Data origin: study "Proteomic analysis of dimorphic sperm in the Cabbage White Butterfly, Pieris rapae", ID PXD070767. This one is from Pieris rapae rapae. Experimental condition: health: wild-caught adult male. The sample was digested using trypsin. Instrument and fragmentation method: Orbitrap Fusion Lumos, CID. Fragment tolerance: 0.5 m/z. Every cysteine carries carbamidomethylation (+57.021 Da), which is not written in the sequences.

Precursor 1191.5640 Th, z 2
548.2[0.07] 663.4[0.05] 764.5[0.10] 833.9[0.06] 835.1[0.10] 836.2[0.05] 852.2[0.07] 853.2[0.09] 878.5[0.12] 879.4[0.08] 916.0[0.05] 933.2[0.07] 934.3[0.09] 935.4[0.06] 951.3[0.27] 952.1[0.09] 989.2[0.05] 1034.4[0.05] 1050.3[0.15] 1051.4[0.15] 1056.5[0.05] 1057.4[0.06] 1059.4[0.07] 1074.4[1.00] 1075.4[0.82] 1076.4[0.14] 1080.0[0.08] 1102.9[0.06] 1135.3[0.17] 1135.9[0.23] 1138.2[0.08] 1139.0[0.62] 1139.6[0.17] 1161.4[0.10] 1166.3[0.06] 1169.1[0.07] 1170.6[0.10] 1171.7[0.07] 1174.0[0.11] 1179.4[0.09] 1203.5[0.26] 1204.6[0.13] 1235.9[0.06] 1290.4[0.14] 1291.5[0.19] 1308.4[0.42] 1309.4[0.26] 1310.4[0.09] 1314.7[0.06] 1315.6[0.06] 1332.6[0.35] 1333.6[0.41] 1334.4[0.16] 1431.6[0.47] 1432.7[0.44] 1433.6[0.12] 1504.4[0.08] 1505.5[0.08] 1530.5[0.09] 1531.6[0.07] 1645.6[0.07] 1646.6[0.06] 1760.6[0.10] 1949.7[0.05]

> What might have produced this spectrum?
TGDYWNDVVEEPVNTDLFLR
Reliability: 99%

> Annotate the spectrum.
| m/z | ion |
|---|---|
| 548.2 | y(4) |
| 663.4 | y(5) |
| 764.5 | y(6) |
| 835.1 | b(7)-NH3 |
| 836.2 | b(7)-NH3 M+1 |
| 852.2 | b(7) |
| 878.5 | y(7) |
| 879.4 | y(7) M+1 |
| 933.2 | b(8)-H2O |
| 934.3 | b(8)-NH3 |
| 935.4 | b(8)-NH3 M+1 |
| 951.3 | b(8) |
| 952.1 | b(8) M+1 |
| 1050.3 | b(9) |
| 1056.5 | y(9)-H2O |
| 1057.4 | y(9)-NH3 |
| 1074.4 | y(9) |
| 1075.4 | y(9) M+1 |
| 1161.4 | b(10)-H2O |
| 1179.4 | b(10) |
| 1203.5 | y(10) |
| 1204.6 | y(10) M+1 |
| 1290.4 | b(11)-H2O |
| 1291.5 | b(11)-NH3 |
| 1308.4 | b(11) |
| 1309.4 | b(11) M+1 |
| 1332.6 | y(11) |
| 1431.6 | y(12) |
| 1432.7 | y(12) M+1 |
| 1504.4 | b(13) |
| 1505.5 | b(13) M+1 |
| 1530.5 | y(13) |
| 1531.6 | y(13) M+1 |
| 1645.6 | y(14) |
| 1646.6 | y(14) M+1 |

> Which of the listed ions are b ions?
b7, b8, b9, b10, b11 and b13.